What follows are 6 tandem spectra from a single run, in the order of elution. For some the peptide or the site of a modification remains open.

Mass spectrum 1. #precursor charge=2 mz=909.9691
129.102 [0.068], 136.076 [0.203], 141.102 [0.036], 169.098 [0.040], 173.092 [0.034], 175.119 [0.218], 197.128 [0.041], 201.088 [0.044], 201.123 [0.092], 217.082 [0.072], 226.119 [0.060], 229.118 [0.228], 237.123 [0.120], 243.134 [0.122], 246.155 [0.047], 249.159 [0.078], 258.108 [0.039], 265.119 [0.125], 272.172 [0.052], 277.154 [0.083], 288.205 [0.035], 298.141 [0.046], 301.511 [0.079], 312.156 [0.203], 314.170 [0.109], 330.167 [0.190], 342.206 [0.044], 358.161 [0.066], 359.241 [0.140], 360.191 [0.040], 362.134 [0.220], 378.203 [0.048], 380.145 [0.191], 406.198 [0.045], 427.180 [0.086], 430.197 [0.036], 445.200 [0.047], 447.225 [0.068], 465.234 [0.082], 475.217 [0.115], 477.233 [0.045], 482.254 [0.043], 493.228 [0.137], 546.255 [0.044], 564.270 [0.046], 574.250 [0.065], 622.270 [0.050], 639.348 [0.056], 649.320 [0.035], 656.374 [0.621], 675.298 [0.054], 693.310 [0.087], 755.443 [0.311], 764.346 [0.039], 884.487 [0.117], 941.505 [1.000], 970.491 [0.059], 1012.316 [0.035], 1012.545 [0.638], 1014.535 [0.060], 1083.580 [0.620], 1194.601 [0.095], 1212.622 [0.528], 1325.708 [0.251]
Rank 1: IDTYLEAAGEVPAELAR selected as M+1, probability 99%
Calculated mass: 1816.9207 Da
Share of listed intensity explained: 85%
Bond coverage: 13 of 16
Peak assignments:
129.102 [0.068] = ?, 136.076 [0.203] = Imm-Y, 141.102 [0.036] = PA-CO internal, 169.098 [0.040] = PA internal, 173.092 [0.034] = EA-CO internal, 175.119 [0.218] = y1+, 197.128 [0.041] = VP internal, 201.088 [0.044] = EA internal, 201.123 [0.092] = a2+, 217.082 [0.072] = DT internal, 226.119 [0.060] = ?, 229.118 [0.228] = b2+, 237.123 [0.120] = TY-CO internal, 243.134 [0.122] = LE internal, 246.155 [0.047] = y2+, 249.159 [0.078] = YL-CO internal, 258.108 [0.039] = AGE internal, 265.119 [0.125] = TY internal, 272.172 [0.052] = ?, 277.154 [0.083] = YL internal, 288.205 [0.035] = ?, 298.141 [0.046] = PAE internal, 301.511 [0.079] = ?, 312.156 [0.203] = b3-H2O+, 314.170 [0.109] = LEA internal, 330.167 [0.190] = b3+, 342.206 [0.044] = ?, 358.161 [0.066] = ?, 359.241 [0.140] = y3+, 360.191 [0.040] = TYL-H2O internal, 362.134 [0.220] = DTY-H2O internal, 378.203 [0.048] = TYL internal, 380.145 [0.191] = DTY internal, 406.198 [0.045] = YLE internal, 427.180 [0.086] = ?, 430.197 [0.036] = ?, 445.200 [0.047] = ?, 447.225 [0.068] = ?, 465.234 [0.082] = a4+, 475.217 [0.115] = b4-H2O+, 477.233 [0.045] = YLEA internal, 482.254 [0.043] = ?, 493.228 [0.137] = b4+, 546.255 [0.044] = ?, 564.270 [0.046] = ?, 574.250 [0.065] = ?, 622.270 [0.050] = ?, 639.348 [0.056] = y6-NH3+, 649.320 [0.035] = ?, 656.374 [0.621] = y6+, 675.298 [0.054] = ?, 693.310 [0.087] = ?, 755.443 [0.311] = y7+, 764.346 [0.039] = ?, 884.487 [0.117] = y8+, 941.505 [1.000] = y9+, 970.491 [0.059] = ?, 1012.316 [0.035] = ?, 1012.545 [0.638] = y10+, 1014.535 [0.060] = ?, 1083.580 [0.620] = y11+, 1194.601 [0.095] = ?, 1212.622 [0.528] = y12+, 1325.708 [0.251] = y13+

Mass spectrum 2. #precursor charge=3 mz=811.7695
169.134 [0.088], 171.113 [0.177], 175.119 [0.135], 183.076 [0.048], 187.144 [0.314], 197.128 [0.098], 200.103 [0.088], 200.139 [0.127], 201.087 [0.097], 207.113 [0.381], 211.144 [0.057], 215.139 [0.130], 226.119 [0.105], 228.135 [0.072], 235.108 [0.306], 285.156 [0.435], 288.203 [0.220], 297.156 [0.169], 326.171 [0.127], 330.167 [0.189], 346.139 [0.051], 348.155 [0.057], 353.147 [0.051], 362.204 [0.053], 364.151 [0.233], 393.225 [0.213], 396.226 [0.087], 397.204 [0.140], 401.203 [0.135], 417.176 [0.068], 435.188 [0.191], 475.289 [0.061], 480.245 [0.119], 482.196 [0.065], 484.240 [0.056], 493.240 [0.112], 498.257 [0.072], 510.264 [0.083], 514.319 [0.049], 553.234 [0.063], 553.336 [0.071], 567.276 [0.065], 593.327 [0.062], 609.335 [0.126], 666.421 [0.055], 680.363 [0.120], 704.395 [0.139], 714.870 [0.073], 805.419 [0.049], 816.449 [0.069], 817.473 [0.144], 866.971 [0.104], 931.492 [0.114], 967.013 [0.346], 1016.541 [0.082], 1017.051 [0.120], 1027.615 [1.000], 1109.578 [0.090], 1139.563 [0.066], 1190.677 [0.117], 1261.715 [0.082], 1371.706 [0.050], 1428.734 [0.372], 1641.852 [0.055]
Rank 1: TLDAVAETSQATAVIRPSLDAFR selected as M+1, probability 90%
Calculated mass: 2431.2707 Da
Share of listed intensity explained: 25%
Bond coverage: 10 of 22
Protein: Threonine synthase (thrC, A0ABY6I7D7)
Taxon: Streptomyces peucetius
Peak assignments:
169.134 [0.088] = ?, 171.113 [0.177] = ?, 175.119 [0.135] = y1+, 183.076 [0.048] = ?, 187.144 [0.314] = a2+, 197.128 [0.098] = b2-H2O+, 200.103 [0.088] = ?, 200.139 [0.127] = ?, 201.087 [0.097] = ?, 207.113 [0.381] = ?, 211.144 [0.057] = ?, 215.139 [0.130] = b2+, 226.119 [0.105] = ?, 228.135 [0.072] = ?, 235.108 [0.306] = ?, 285.156 [0.435] = ?, 288.203 [0.220] = ?, 297.156 [0.169] = ?, 326.171 [0.127] = ?, 330.167 [0.189] = b3+, 346.139 [0.051] = ?, 348.155 [0.057] = ?, 353.147 [0.051] = ?, 362.204 [0.053] = ?, 364.151 [0.233] = ?, 393.225 [0.213] = y3+, 396.226 [0.087] = ?, 397.204 [0.140] = ?, 401.203 [0.135] = b4+, 417.176 [0.068] = ?, 435.188 [0.191] = ?, 475.289 [0.061] = ?, 480.245 [0.119] = ?, 482.196 [0.065] = ?, 484.240 [0.056] = PSLDA internal, 493.240 [0.112] = ?, 498.257 [0.072] = ?, 510.264 [0.083] = ?, 514.319 [0.049] = ?, 553.234 [0.063] = ?, 553.336 [0.071] = ?, 567.276 [0.065] = ?, 593.327 [0.062] = ?, 609.335 [0.126] = ?, 666.421 [0.055] = ?, 680.363 [0.120] = ?, 704.395 [0.139] = ?, 714.870 [0.073] = ?, 805.419 [0.049] = y7+, 816.449 [0.069] = y15++, 817.473 [0.144] = ?, 866.971 [0.104] = y16++, 931.492 [0.114] = y17++, 967.013 [0.346] = y18++, 1016.541 [0.082] = y19++, 1017.051 [0.120] = y19++ iso1, 1027.615 [1.000] = ?, 1109.578 [0.090] = y21++, 1139.563 [0.066] = ?, 1190.677 [0.117] = ?, 1261.715 [0.082] = ?, 1371.706 [0.050] = ?, 1428.734 [0.372] = ?, 1641.852 [0.055] = ?

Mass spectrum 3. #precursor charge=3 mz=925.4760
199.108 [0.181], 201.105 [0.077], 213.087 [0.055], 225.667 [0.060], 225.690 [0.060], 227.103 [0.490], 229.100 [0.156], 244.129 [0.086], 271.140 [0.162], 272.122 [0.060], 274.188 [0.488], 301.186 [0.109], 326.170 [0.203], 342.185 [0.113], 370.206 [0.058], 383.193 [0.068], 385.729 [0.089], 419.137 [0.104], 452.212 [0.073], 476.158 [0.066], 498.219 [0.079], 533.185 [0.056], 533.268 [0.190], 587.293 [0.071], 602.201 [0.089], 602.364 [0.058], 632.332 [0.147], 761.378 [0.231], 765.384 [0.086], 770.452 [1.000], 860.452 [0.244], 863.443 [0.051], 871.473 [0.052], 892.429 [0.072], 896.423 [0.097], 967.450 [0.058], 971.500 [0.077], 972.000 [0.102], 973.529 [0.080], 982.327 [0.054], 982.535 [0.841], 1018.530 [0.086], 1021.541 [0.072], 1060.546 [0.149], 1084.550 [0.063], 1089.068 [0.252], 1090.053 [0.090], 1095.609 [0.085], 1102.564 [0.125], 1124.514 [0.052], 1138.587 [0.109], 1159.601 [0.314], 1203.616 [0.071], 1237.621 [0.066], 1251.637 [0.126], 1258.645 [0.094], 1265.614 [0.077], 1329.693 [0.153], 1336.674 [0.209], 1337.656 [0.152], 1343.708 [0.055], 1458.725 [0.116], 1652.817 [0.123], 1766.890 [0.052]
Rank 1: GDVPEVGPGTVLGHEAVGEIVEVGSDVR selected as M+1, probability 99%
Calculated mass: 2772.3930 Da
Share of listed intensity explained: 38%
Bond coverage: 16 of 27
Peak assignments:
199.108 [0.181] = ?, 201.105 [0.077] = ?, 213.087 [0.055] = ?, 225.667 [0.060] = ?, 225.690 [0.060] = ?, 227.103 [0.490] = ?, 229.100 [0.156] = ?, 244.129 [0.086] = a3+, 271.140 [0.162] = ?, 272.122 [0.060] = b3+, 274.188 [0.488] = y2+, 301.186 [0.109] = ?, 326.170 [0.203] = VPE internal, 342.185 [0.113] = ?, 370.206 [0.058] = ?, 383.193 [0.068] = PEVG internal, 385.729 [0.089] = ?, 419.137 [0.104] = ?, 452.212 [0.073] = ?, 476.158 [0.066] = ?, 498.219 [0.079] = b5+, 533.185 [0.056] = ?, 533.268 [0.190] = y5+, 587.293 [0.071] = ?, 602.201 [0.089] = ?, 602.364 [0.058] = ?, 632.332 [0.147] = y6+, 761.378 [0.231] = y7+, 765.384 [0.086] = ?, 770.452 [1.000] = ?, 860.452 [0.244] = y8+, 863.443 [0.051] = ?, 871.473 [0.052] = ?, 892.429 [0.072] = ?, 896.423 [0.097] = ?, 967.450 [0.058] = ?, 971.500 [0.077] = ?, 972.000 [0.102] = ?, 973.529 [0.080] = y9+, 982.327 [0.054] = ?, 982.535 [0.841] = ?, 1018.530 [0.086] = ?, 1021.541 [0.072] = ?, 1060.546 [0.149] = y21++, 1084.550 [0.063] = y10-H2O+, 1089.068 [0.252] = y22++, 1090.053 [0.090] = ?, 1095.609 [0.085] = ?, 1102.564 [0.125] = y10+, 1124.514 [0.052] = ?, 1138.587 [0.109] = y23++, 1159.601 [0.314] = y11+, 1203.616 [0.071] = ?, 1237.621 [0.066] = ?, 1251.637 [0.126] = y25++, 1258.645 [0.094] = y12+, 1265.614 [0.077] = ?, 1329.693 [0.153] = y13+, 1336.674 [0.209] = ?, 1337.656 [0.152] = ?, 1343.708 [0.055] = ?, 1458.725 [0.116] = y14+, 1652.817 [0.123] = y16+, 1766.890 [0.052] = ?

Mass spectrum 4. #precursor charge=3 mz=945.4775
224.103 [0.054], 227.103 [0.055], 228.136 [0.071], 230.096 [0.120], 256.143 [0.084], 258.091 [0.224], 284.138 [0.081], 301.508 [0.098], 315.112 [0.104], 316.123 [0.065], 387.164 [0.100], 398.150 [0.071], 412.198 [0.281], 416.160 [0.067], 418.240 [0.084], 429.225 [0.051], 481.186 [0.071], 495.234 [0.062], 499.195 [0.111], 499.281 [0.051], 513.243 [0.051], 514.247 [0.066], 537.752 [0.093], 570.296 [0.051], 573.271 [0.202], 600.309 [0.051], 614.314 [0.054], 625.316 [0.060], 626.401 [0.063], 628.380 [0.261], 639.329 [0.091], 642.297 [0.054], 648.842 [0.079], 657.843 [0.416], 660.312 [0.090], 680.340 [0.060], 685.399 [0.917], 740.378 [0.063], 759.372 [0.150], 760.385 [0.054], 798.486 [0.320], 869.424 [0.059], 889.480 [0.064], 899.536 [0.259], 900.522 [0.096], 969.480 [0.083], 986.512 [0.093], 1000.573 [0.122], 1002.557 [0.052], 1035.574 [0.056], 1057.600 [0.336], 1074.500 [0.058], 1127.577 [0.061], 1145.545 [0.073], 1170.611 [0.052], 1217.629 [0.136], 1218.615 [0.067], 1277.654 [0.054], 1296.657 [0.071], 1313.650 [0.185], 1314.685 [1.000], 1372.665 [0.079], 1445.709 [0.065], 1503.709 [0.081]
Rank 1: AGVPWQTFVSNNAM(ox)PC(cam)GTTIGPITAAR selected as M+1, probability 90%
Calculated mass: 2832.3687 Da
Share of listed intensity explained: 70%
Bond coverage: 14 of 26
Protein: Probable M18 family aminopeptidase 2 (apeB, A0ABY6IBN5)
Taxon: Streptomyces peucetius
Peak assignments:
224.103 [0.054] = ?, 227.103 [0.055] = ?, 228.136 [0.071] = b3+, 230.096 [0.120] = PC(cam)-CO internal, 256.143 [0.084] = PW-CO internal, 258.091 [0.224] = PC(cam) internal, 284.138 [0.081] = PW internal, 301.508 [0.098] = ?, 315.112 [0.104] = PC(cam)G internal, 316.123 [0.065] = ?, 387.164 [0.100] = SNNA internal, 398.150 [0.071] = ?, 412.198 [0.281] = PWQ internal, 416.160 [0.067] = PC(cam)GT internal, 418.240 [0.084] = y4+, 429.225 [0.051] = ?, 481.186 [0.071] = ?, 495.234 [0.062] = ?, 499.195 [0.111] = ?, 499.281 [0.051] = ?, 513.243 [0.051] = PWQT internal, 514.247 [0.066] = PWQT internal iso1, 537.752 [0.093] = ?, 570.296 [0.051] = ?, 573.271 [0.202] = ?, 600.309 [0.051] = y12-H2O++, 614.314 [0.054] = ?, 625.316 [0.060] = ?, 626.401 [0.063] = ?, 628.380 [0.261] = y6+, 639.329 [0.091] = b6+, 642.297 [0.054] = ?, 648.842 [0.079] = y13-H2O++, 657.843 [0.416] = y13++, 660.312 [0.090] = PWQTF internal, 680.340 [0.060] = ?, 685.399 [0.917] = y7+, 740.378 [0.063] = b7+, 759.372 [0.150] = ?, 760.385 [0.054] = ?, 798.486 [0.320] = y8+, 869.424 [0.059] = b8-H2O+, 889.480 [0.064] = ?, 899.536 [0.259] = y9+, 900.522 [0.096] = ?, 969.480 [0.083] = b9-NH3+, 986.512 [0.093] = b9+, 1000.573 [0.122] = y10+, 1002.557 [0.052] = ?, 1035.574 [0.056] = ?, 1057.600 [0.336] = y11+, 1074.500 [0.058] = ?, 1127.577 [0.061] = ?, 1145.545 [0.073] = ?, 1170.611 [0.052] = ?, 1217.629 [0.136] = y12+, 1218.615 [0.067] = ?, 1277.654 [0.054] = ?, 1296.657 [0.071] = y13-H2O+, 1313.650 [0.185] = ?, 1314.685 [1.000] = y13+, 1372.665 [0.079] = b13+, 1445.709 [0.065] = ?, 1503.709 [0.081] = ?

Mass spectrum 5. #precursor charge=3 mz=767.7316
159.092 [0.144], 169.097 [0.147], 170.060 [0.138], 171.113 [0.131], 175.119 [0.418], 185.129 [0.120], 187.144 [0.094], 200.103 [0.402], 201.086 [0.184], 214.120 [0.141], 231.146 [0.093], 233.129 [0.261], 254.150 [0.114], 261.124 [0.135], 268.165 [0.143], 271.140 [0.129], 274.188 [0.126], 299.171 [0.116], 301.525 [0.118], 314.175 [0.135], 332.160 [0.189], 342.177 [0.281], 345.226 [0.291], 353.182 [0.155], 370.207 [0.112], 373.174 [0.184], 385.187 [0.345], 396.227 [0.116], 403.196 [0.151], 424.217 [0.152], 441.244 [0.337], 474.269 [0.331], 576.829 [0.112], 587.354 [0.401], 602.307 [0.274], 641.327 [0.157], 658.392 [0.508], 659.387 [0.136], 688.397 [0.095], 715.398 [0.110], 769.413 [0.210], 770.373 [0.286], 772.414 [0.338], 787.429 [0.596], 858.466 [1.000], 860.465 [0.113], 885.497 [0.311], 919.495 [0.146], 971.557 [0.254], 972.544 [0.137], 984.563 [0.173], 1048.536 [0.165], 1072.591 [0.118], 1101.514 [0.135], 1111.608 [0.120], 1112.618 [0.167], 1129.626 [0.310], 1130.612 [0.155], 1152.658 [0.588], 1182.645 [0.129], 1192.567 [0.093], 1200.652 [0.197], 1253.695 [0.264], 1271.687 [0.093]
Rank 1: unknown

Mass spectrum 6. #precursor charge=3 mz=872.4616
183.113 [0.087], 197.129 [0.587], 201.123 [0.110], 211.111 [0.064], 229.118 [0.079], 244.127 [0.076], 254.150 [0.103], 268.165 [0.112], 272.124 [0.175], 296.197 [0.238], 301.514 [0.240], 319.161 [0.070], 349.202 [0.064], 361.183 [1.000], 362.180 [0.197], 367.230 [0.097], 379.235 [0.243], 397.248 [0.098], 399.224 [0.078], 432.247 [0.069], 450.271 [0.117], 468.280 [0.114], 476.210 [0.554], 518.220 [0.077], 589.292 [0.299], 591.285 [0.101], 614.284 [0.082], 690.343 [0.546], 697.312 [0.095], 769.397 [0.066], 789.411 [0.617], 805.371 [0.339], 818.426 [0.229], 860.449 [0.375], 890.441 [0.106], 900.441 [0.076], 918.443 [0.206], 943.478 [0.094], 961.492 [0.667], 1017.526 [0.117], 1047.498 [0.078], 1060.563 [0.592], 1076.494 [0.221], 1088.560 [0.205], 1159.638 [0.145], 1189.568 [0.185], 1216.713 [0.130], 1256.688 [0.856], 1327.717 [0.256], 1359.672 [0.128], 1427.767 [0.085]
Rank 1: AAEPGTSTFVDLVAPVVTAVTLN(deam)GER, probability 99%
Calculated mass: 2614.3490 Da
Share of listed intensity explained: 73%
Bond coverage: 15 of 25
Peak assignments:
183.113 [0.087] = VT-H2O internal, 197.129 [0.587] = PV internal, 201.123 [0.110] = VT internal, 211.111 [0.064] = ?, 229.118 [0.079] = DL internal, 244.127 [0.076] = a3+, 254.150 [0.103] = ?, 268.165 [0.112] = VAP internal, 272.124 [0.175] = b3+, 296.197 [0.238] = PVV internal, 301.514 [0.240] = ?, 319.161 [0.070] = ?, 349.202 [0.064] = ?, 361.183 [1.000] = y3+, 362.180 [0.197] = ?, 367.230 [0.097] = ?, 379.235 [0.243] = ?, 397.248 [0.098] = PVVT internal, 399.224 [0.078] = DLVA internal, 432.247 [0.069] = ?, 450.271 [0.117] = ?, 468.280 [0.114] = PVVTA internal, 476.210 [0.554] = y4+, 518.220 [0.077] = ?, 589.292 [0.299] = y5+, 591.285 [0.101] = ?, 614.284 [0.082] = b7+, 690.343 [0.546] = y6+, 697.312 [0.095] = b8-H2O+, 769.397 [0.066] = ?, 789.411 [0.617] = y7+, 805.371 [0.339] = ?, 818.426 [0.229] = ?, 860.449 [0.375] = y8+, 890.441 [0.106] = ?, 900.441 [0.076] = ?, 918.443 [0.206] = ?, 943.478 [0.094] = y9-H2O+, 961.492 [0.667] = y9+, 1017.526 [0.117] = ?, 1047.498 [0.078] = ?, 1060.563 [0.592] = y10+, 1076.494 [0.221] = b11+, 1088.560 [0.205] = ?, 1159.638 [0.145] = y11+, 1189.568 [0.185] = b12+, 1216.713 [0.130] = ?, 1256.688 [0.856] = y12+, 1327.717 [0.256] = y13+, 1359.672 [0.128] = b14+, 1427.767 [0.085] = ?

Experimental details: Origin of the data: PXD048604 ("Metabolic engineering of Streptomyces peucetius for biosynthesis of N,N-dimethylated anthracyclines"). The material is from Streptomyces peucetius subsp. caesius. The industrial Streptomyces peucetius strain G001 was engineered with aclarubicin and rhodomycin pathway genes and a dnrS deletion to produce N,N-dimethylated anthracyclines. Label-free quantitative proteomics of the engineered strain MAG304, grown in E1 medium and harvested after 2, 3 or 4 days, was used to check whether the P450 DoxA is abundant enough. Digestion was done with trypsin. How were the spectra acquired? On Q Exactive HF, using HCD.